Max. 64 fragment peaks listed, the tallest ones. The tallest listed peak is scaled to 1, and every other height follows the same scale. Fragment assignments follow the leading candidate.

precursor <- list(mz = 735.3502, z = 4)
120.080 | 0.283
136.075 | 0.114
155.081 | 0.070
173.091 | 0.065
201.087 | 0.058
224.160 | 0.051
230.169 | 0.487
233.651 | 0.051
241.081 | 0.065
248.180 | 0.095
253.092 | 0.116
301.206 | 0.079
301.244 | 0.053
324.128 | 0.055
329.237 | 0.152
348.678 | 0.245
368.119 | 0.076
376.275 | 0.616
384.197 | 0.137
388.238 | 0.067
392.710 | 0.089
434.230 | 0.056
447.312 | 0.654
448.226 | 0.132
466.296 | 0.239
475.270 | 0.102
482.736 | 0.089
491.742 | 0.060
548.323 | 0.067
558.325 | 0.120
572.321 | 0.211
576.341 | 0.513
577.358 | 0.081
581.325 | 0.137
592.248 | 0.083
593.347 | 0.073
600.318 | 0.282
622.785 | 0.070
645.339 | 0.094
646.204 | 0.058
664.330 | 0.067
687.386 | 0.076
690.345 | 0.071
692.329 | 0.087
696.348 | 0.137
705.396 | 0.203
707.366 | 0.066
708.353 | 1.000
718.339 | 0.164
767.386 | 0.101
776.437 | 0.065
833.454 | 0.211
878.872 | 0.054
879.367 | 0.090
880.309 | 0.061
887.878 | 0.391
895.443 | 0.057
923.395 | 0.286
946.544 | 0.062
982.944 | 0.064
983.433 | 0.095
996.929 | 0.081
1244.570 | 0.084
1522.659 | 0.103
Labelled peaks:
376.275,y1 +K[TMT6plex]
447.312,y2 +A
224.160,y2++
705.396,y4 +EE
776.437,y5 +A
833.454,y6 +G
946.544,y7 +L
329.237,b1 +[TMT6plex]-V
466.296,b2 +H
233.651,b2++
581.325,b3 +N[Deamidated]
696.348,b4 +D
348.678,b4++
767.386,b5 +A
384.197,b5++
895.443,b6 +Q
448.226,b6++
491.742,b7++ +S
1244.570,b9 +FD
622.785,b9++
1522.659,b11 +YD
887.878,b13++ +HD
592.248,b13+++
923.395,b14++ +A
996.929,b15++ +F
687.386,y4-H2O
482.736,b7-H2O++
878.872,b13-H2O++
879.367,b13-NH3++
301.244,a1
173.091,int AE-CO
201.087,int AE
253.092,int HN[Deamidated]
324.128,int HDA
368.119,int HN[Deamidated]D
120.080,imm. F
136.075,imm. Y
230.169,tag ion
Candidate: [TMT6plex]-VHN[Deamidated]DAQSFDYDHDAFLGAEEAK[TMT6plex], firm, 99%
Modified residues: a TMT 6/10/11-plex tag on the N-terminus, deamidation on N3 and a TMT 6/10/11-plex tag on K22 | Calculated monoisotopic mass: 2937.3823 Da | Mass error: -3.6 ppm | Backbone bonds with an ion: 17 of 21 | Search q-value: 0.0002 | Protein: Calumenin (CALU, O43852) | Residues: 38-59 | Order not shown by the fragments: F8-D9, Y10-D11, H12-D13

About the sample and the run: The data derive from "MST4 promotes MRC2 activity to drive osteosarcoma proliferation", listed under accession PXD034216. Sample: Homo sapiens. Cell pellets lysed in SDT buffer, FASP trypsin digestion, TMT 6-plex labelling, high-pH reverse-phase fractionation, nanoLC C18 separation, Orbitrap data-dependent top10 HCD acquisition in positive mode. Experimental condition: strain: SaOS-2; material: osteosarcoma cells; tmt mix: MST4 overexpression and empty vector control, three replicates each. Protease for the digest: trypsin. Instrument: Orbitrap Fusion (fragmentation by HCD).